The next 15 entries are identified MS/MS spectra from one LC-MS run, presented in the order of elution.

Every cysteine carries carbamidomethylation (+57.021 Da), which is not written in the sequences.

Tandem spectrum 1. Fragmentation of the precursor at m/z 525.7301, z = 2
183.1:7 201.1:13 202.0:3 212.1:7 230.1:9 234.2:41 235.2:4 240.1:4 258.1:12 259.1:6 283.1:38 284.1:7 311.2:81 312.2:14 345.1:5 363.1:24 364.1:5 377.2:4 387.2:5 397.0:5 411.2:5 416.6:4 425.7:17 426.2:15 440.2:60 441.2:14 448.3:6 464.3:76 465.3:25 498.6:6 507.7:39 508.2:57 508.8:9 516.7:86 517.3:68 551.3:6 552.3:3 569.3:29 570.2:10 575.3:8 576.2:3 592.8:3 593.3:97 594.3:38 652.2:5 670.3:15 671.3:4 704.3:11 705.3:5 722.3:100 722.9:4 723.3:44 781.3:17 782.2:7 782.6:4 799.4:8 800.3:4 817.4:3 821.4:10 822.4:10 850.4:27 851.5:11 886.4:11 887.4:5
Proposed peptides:
  EAGAEETESK, probability 0.99
Modified residues: none; Calculated mass: 1049.4513 Da; Protein match: 60S ribosomal protein L7a (AB1Y20_004130, A0AB34J8A0); Organism: Prymnesium parvum; Order not shown by the fragments: E1-A2, S9-K10
Peak assignments:
722.3: y6
593.3: y5
516.7: prec-H2O++
311.2: b4-H2O
464.3: y4
440.2: b5-H2O
234.2: y2
594.3: y5 iso1
569.3: b6-H2O
850.4: y8
465.3: y4 iso1
363.1: y3
425.7: y8++
670.3: b7-H2O
441.2: b5-H2O iso1
201.1: b2
258.1: b3
704.3: y6-H2O
851.5: y8 iso1
886.4: b9-H2O
570.2: b6-H2O iso1
230.1: a3
799.4: b8-H2O
575.3: y5-H2O
183.1: b2-H2O
364.1: y3 iso1
345.1: y3-H2O
887.4: b9-H2O iso1
240.1: b3-H2O
671.3: b7-H2O iso1
800.3: b8-H2O iso1
817.4: b8

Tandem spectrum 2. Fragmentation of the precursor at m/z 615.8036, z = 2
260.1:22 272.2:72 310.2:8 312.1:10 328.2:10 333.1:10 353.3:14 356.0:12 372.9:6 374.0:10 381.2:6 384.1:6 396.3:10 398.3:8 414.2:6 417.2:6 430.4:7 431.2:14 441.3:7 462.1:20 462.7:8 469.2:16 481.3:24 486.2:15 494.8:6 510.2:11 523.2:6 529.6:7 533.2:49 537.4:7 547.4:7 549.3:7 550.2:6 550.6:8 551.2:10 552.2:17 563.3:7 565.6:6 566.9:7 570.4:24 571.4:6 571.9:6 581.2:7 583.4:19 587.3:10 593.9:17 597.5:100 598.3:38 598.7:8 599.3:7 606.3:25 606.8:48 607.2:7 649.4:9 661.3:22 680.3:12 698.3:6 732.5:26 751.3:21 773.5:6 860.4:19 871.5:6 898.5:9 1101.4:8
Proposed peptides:
  ELQQAQAESAR, probability 0.99
Modified residues: none; Calculated mass: 1229.6000 Da; Protein match: TOG domain-containing protein (AB1Y20_017991, A0AB34JQS9); Organism: Prymnesium parvum; Order not shown by the fragments: S9-R11
Peak assignments:
533.2: y5
606.8: prec-H2O++
732.5: y7
570.4: b5
481.3: b4-H2O
661.3: y6
751.3: b7-H2O
462.1: y4
860.4: y8
552.2: b5-H2O
353.3: b3-H2O
680.3: b6-H2O
333.1: y3
898.5: b8
1101.4: y10
571.4: b5 iso1
494.8: y9++
698.3: b6

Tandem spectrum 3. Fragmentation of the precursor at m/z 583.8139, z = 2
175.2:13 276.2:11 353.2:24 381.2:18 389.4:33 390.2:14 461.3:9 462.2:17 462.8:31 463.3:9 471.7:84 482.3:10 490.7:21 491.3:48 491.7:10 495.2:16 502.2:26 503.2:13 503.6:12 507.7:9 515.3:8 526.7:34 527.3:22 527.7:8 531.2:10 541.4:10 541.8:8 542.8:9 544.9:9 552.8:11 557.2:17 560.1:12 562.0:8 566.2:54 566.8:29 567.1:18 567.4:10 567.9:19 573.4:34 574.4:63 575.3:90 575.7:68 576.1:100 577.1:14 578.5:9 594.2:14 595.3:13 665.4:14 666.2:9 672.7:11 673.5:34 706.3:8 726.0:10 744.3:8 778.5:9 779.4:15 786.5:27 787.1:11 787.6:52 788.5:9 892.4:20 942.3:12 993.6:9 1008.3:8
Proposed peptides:
  DAGHNVAILTR, probability 0.99
Modified residues: none; Calculated mass: 1165.6204 Da; Protein match: Opine dehydrogenase domain-containing protein (AB1Y20_015147, A0AB34K0I1); Organism: Prymnesium parvum; Order not shown by the fragments: A2-H4
Peak assignments:
575.3: prec-H2O++
526.7: y10++
573.4: y5
389.4: y3
786.5: y7
502.2: y4
353.2: a4
381.2: b4
495.2: b5
665.4: b7
594.2: b6
175.2: y1
276.2: y2
778.5: b8

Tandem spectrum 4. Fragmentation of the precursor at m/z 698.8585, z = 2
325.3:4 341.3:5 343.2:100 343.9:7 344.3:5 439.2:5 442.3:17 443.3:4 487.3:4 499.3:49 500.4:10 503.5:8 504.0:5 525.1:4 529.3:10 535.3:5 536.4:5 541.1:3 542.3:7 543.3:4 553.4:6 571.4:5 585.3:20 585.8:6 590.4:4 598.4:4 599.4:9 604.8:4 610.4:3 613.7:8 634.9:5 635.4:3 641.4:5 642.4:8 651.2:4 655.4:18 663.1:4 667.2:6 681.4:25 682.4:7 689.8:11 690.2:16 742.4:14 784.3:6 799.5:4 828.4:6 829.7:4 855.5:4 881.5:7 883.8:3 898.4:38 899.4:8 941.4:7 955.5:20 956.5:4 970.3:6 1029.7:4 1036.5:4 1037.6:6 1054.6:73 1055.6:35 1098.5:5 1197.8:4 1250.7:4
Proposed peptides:
  AVQQDAEGVGVPAR, probability 0.99
Modified residues: none; Calculated mass: 1395.7106 Da; Protein match: HECT-type E3 ubiquitin transferase (AB1Y20_001964, A0AB34J6L7); Organism: Prymnesium parvum; Order not shown by the fragments: A1-V2, Q4-D5, A6-E7, P12-R14
Peak assignments:
343.2: y3
1054.6: b11
499.3: y5
898.4: b9
1055.6: b11 iso1
585.3: a6
955.5: b10
655.4: y7
442.3: y4
690.2: prec-H2O++
742.4: b7
500.4: y5 iso1
899.4: b9 iso1
613.7: y12++
542.3: b5
881.5: b9-NH3
1037.6: b11-NH3
1098.5: y11
956.5: b10 iso1
598.4: y6
325.3: y3-H2O
1036.5: b11-H2O
855.5: y9
443.3: y4 iso1
799.5: b8

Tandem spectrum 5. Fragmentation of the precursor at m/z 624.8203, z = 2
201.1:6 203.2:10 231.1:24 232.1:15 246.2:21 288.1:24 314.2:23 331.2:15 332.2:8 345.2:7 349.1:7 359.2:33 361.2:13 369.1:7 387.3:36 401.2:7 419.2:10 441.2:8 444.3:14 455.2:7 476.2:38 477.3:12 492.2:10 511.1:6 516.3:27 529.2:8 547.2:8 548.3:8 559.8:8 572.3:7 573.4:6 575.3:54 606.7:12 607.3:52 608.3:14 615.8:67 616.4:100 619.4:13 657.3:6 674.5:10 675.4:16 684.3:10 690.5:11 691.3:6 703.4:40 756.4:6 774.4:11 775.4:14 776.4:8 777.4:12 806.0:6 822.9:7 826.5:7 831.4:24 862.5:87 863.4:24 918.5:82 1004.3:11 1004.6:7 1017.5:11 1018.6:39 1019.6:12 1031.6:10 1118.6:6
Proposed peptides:
  TEGVSTTEIVGR, probability 0.99
Modified residues: none; Calculated mass: 1247.6357 Da; Protein match: ethanolamine-phosphate cytidylyltransferase (AB1Y20_008289, A0AB34IU92); Organism: Prymnesium parvum; Order not shown by the fragments: T1-E2, G11-R12
Peak assignments:
862.5: y8
918.5: b9
615.8: prec-H2O++
575.3: b6
1018.6: y10
387.3: b4
359.2: a4
288.1: b3
231.1: b2
863.4: y8 iso1
314.2: y3-NH3
232.1: y2
331.2: y3
775.4: y7
444.3: y4
1019.6: y10 iso1
1017.5: b10
674.5: y6
203.2: a2
547.2: a6
776.4: y7 iso1
369.1: b4-H2O
573.4: y5

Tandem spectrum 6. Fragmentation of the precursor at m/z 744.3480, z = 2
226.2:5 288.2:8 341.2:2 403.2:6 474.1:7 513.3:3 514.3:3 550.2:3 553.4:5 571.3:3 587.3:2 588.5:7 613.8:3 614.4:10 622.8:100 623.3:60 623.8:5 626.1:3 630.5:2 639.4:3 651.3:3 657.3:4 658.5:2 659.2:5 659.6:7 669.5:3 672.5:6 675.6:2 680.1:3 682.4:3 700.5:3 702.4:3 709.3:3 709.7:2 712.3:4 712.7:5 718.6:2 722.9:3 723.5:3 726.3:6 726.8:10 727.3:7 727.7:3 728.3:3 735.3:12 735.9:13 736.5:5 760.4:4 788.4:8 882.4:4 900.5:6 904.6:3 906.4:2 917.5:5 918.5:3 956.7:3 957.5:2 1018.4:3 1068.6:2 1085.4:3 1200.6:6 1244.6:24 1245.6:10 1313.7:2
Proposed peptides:
  GSVPTEEEANADLR, probability 0.99
Modified residues: none; Calculated mass: 1486.6900 Da; Protein match: Uncharacterized protein (AB1Y20_014157, A0AB34IFD0); Organism: Prymnesium parvum; Order not shown by the fragments: G1-V3, T5-E6, N10-A11
Peak assignments:
622.8: y11++
1244.6: y11
735.3: prec-H2O++
1245.6: y11 iso1
788.4: y7
288.2: y2
659.6: y6
588.5: y5
1200.6: b12
403.2: y3
917.5: y8
226.2: b3-H2O
553.4: b6-H2O
882.4: b9-H2O
700.5: b7
1085.4: b11
682.4: b7-H2O
918.5: y8 iso1
1313.7: b13
341.2: b4
1068.6: b11-NH3

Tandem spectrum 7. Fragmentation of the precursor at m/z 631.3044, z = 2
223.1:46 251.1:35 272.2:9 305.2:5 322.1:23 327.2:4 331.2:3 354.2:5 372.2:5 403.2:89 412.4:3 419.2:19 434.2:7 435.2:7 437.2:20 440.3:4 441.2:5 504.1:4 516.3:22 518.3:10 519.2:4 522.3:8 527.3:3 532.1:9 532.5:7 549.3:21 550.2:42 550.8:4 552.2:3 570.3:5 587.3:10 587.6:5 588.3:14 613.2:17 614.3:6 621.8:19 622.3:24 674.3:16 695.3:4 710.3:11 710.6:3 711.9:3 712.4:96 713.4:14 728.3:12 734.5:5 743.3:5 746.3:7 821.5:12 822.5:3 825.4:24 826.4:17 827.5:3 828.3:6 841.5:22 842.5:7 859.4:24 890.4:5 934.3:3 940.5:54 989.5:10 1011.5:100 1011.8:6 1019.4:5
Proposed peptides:
  EIESESALPMR, probability 0.99
Modified residues: none; Calculated mass: 1260.6020 Da; Protein match: Methyl-accepting transducer domain-containing protein (AB1Y20_013149, A0AB34IMR1); Organism: Prymnesium parvum; Order not shown by the fragments: E1-I2, S4-E5, P9-R11
Peak assignments:
403.2: y3
622.3: prec-H2O++
859.4: b8
841.5: b8-H2O
516.3: y4
674.3: y6
588.3: b5
728.3: b7-H2O
587.3: y5
746.3: b7
842.5: b8-H2O iso1
441.2: b4-H2O
890.4: y8
354.2: b3-H2O
372.2: b3
1019.4: y9

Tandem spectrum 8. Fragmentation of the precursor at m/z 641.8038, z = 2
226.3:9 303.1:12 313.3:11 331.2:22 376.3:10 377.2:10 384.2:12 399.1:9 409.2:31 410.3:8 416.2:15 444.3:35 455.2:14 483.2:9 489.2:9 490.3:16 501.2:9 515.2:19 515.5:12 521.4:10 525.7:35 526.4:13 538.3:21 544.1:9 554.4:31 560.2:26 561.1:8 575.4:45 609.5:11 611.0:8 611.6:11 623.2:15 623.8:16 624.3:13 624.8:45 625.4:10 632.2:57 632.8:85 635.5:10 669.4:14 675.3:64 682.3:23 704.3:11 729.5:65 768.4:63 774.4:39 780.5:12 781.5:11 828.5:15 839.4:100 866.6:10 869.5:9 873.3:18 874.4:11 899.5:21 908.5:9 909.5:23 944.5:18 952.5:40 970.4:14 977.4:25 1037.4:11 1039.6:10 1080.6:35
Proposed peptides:
  AMGALAETEYAR, probability 0.99
Modified residues: none; Calculated mass: 1281.6023 Da; Protein match: WW domain-containing protein (AB1Y20_023144, A0AB34JDW2); Organism: Prymnesium parvum; Order not shown by the fragments: A1-M2, G3-A4, E7-T8, A11-R12
Peak assignments:
839.4: y7
632.8: prec-H2O++
768.4: y6
952.5: y8
444.3: b5
1080.6: y10
409.2: y3
331.2: b4
538.3: y4
416.2: a5
1037.4: b10
313.3: b4-H2O
410.3: y3 iso1

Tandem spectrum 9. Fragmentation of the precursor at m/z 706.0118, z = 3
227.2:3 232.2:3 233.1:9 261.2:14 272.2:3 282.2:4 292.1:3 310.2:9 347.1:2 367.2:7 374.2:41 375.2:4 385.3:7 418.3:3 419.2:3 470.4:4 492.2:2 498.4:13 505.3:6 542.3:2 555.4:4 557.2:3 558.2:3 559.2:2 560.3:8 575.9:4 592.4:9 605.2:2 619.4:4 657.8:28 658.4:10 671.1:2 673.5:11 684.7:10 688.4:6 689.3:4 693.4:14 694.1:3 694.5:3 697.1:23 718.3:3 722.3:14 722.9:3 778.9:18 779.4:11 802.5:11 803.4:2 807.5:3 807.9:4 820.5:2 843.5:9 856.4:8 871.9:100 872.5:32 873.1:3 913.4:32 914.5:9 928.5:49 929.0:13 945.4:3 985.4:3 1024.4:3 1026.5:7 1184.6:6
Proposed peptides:
  M(+15.99)LIGELEPNEGEGRGEITR, probability 0.90
Modified residues: oxidation on M1; Calculated mass: 2115.0266 Da; Protein match: ABC transporter domain-containing protein (AB1Y20_005507, A0AB34J6F6); Organism: Prymnesium parvum; Order not shown by the fragments: M1-L2, P8-G13, R14-R19
Peak assignments:
871.9: y16++
928.5: y17++
374.2: b3
657.8: y12++
778.9: y14++
722.3: y13++
261.2: b2
693.4: b13++
498.4: b9-H2O++
802.5: b7
673.5: b6
843.5: y15++
233.1: a2
560.3: b5
375.2: b3 iso1
803.4: b7 iso1
542.3: b5-H2O

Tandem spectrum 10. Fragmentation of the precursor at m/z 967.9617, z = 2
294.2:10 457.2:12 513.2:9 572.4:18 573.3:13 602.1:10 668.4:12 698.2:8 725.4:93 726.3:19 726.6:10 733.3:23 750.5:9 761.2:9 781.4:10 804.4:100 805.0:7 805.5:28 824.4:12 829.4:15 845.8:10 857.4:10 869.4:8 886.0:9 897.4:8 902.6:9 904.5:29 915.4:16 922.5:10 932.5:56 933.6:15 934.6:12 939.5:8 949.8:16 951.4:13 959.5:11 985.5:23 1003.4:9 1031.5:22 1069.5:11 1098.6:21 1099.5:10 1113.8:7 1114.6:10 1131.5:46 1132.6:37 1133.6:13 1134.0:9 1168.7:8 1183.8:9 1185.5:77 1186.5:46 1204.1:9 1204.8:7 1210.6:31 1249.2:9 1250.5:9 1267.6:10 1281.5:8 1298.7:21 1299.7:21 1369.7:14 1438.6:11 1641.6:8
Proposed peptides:
  MLAAETWTVQPSGTADTR, probability 0.90
Modified residues: none; Calculated mass: 1933.9204 Da; Protein match: Vps53 N-terminal domain-containing protein (AB1Y20_009447, A0AB34K1H0); Organism: Prymnesium parvum; Order not shown by the fragments: A3-W7, P11-R18
Peak assignments:
804.4: y8
932.5: y9
1131.5: b10
1132.6: y11
1210.6: b11-H2O
904.5: b8
985.5: b9-H2O
1031.5: y10
915.4: y9-NH3
933.6: y9 iso1
1133.6: y11 iso1
845.8: y16++
1114.6: b10-NH3 or y11-H2O
1003.4: b9
902.6: y17++
1641.6: b16-H2O

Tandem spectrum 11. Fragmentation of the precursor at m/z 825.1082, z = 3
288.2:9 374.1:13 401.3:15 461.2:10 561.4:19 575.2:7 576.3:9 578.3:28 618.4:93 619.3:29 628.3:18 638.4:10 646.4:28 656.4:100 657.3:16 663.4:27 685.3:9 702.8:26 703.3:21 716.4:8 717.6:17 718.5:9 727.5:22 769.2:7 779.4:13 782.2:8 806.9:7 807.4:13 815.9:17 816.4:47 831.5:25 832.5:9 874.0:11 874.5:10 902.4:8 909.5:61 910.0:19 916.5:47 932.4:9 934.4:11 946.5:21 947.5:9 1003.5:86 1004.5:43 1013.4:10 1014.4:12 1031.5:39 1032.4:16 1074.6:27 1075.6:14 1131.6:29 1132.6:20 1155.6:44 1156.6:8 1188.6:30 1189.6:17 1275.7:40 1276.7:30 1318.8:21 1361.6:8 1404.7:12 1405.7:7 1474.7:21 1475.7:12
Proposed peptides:
  FVPQAIAPSPPAAAPAAPATAVGASSR, probability 0.90
Modified residues: none; Calculated mass: 2472.3125 Da; Protein match: Uncharacterized protein (AB1Y20_013445, A0AB34IFG7); Organism: Prymnesium parvum; Order not shown by the fragments: F1-I6, P8-S9, P15-A17, P18-A21, V22-R27
Peak assignments:
656.4: b6
909.5: y21++
916.5: y10
816.4: y19-H2O++
1155.6: y13
578.3: y13++
727.5: b7
1318.8: b14
657.3: b6 iso1
807.4: b8-NH3
779.4: b17++
874.0: y20++
638.4: b6-H2O
576.3: y6
685.3: y16++
1156.6: y13 iso1
782.2: y18++

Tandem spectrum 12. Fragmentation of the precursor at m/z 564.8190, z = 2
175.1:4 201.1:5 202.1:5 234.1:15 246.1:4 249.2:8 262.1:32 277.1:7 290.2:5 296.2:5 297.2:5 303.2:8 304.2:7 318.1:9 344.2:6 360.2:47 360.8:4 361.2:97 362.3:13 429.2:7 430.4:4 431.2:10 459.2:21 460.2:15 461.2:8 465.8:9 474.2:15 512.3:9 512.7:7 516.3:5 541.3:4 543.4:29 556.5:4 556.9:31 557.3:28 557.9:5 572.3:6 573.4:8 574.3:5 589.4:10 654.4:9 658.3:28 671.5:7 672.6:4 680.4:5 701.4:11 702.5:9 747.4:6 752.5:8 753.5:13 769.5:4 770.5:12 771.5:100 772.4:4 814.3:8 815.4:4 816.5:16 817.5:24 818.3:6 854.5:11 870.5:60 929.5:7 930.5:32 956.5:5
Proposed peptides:
  VTIDQLVGGAR, probability 0.90
Modified residues: none; Calculated mass: 1127.6299 Da; Protein match: Citrate synthase (AB1Y20_017497, A0AB34JKF2); Organism: Prymnesium parvum; Order not shown by the fragments: V1-T2, I3-D4
Peak assignments:
360.2: y4
557.3: b5
459.2: y5
752.5: b7-NH3
303.2: y3
429.2: b4
572.3: y6
201.1: b2
296.2: b3-H2O
769.5: b7
175.1: y1
246.1: y2

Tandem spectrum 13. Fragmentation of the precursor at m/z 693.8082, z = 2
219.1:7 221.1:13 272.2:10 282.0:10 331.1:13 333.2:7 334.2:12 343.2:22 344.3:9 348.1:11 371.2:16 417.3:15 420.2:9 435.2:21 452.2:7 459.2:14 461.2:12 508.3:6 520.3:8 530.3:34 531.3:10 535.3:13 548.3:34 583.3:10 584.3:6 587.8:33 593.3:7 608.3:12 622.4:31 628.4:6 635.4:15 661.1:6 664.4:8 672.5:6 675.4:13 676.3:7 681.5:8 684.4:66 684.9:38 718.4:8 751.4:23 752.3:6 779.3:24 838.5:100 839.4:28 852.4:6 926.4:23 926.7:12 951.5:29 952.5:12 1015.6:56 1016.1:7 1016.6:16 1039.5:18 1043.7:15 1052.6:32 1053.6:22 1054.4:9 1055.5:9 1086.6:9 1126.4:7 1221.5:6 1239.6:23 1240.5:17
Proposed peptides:
  AFELFDEDSTGR, probability 0.90
Modified residues: none; Calculated mass: 1385.6099 Da; Protein match: EF-hand domain-containing protein (AB1Y20_022842, A0AB34JEY7); Organism: Prymnesium parvum; Order not shown by the fragments: A1-F2, T10-R12
Peak assignments:
684.4: prec-H2O++
779.3: y7
926.4: y8
1039.5: y9
535.3: y5
461.2: b4
608.3: b5
348.1: b3
420.2: y4
1054.4: b9
520.3: y9++
664.4: y6
333.2: y3
219.1: b2
852.4: b7

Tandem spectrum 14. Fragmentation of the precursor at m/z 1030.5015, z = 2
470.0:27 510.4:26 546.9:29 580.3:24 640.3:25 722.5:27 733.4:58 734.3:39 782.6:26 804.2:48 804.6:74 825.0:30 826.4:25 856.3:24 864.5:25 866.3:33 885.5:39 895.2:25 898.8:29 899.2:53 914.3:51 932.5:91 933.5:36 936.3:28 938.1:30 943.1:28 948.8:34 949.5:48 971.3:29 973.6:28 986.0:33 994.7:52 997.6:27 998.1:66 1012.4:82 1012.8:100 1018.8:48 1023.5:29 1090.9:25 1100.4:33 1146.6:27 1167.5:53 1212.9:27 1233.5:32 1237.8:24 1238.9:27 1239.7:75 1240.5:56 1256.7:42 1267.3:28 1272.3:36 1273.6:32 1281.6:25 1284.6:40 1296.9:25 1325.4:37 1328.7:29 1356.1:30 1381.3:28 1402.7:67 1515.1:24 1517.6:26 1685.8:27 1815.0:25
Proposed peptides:
  LNAMEVQQLTGAASVDDAAR, probability 0.90
Modified residues: none; Calculated mass: 2059.0004 Da; Protein match: Carbohydrate kinase PfkB domain-containing protein (AB1Y20_014760, A0AB34IE74); Organism: Prymnesium parvum; Order not shown by the fragments: L1-V6, L9-T10, G11-A12, S14-A18, A19-R20
Peak assignments:
932.5: y10
804.6: y8
1402.7: y14
733.4: y7
914.3: b8
1256.7: b12
933.5: y10 iso1
1146.6: y12
640.3: b6-H2O
1815.0: b18

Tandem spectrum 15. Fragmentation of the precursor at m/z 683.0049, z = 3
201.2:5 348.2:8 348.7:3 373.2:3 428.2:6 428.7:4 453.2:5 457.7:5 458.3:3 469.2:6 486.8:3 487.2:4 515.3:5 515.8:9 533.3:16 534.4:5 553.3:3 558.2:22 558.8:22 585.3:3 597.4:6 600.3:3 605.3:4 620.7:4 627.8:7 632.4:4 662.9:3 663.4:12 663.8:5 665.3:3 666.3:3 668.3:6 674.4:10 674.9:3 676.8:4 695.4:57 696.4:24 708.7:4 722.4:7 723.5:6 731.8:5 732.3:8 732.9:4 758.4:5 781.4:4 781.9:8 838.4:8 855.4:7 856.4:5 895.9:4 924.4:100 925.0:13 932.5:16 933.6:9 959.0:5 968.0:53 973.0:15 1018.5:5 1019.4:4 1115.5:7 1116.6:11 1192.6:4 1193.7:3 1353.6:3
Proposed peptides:
  LSGDLVHPLPYCPEFFR, probability 0.99
Modified residues: only the fixed ones; Calculated mass: 2046.0033 Da; Protein match: Cytosol aminopeptidase domain-containing protein (AB1Y20_005256, A0AB34J5C9); Organism: Prymnesium parvum; Order not shown by the fragments: L1-S2, G3-D4, L5-V6, P8-L9, P13-E14, F15-R17
Peak assignments:
924.4: y15++
695.4: y5
696.4: y5 iso1
558.2: y8++
932.5: b9
663.4: y10++
933.6: b9 iso1
732.3: y11++
348.2: y5++
855.4: y6
1115.5: y8
722.4: b7
469.2: y3
428.2: y6++
201.2: b2
515.3: b10++
1018.5: y7
856.4: y6 iso1
1192.6: b11
1193.7: b11 iso1
585.3: b6
373.2: b4

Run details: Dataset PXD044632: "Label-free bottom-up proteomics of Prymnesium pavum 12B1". Organism of origin: Prymnesium parvum. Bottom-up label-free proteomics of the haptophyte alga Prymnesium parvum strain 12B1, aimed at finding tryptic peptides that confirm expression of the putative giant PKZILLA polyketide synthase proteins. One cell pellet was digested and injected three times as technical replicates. Experimental condition: strain: 12B1; material: lyophilized cell pellet; extract: tryptic peptides (urea/SDS lysate). Enzyme: trypsin. Mass spectrometer: Orbitrap Fusion. Fragmentation method: CID. Low-resolution MS/MS; allow 0.5 m/z on fragment masses.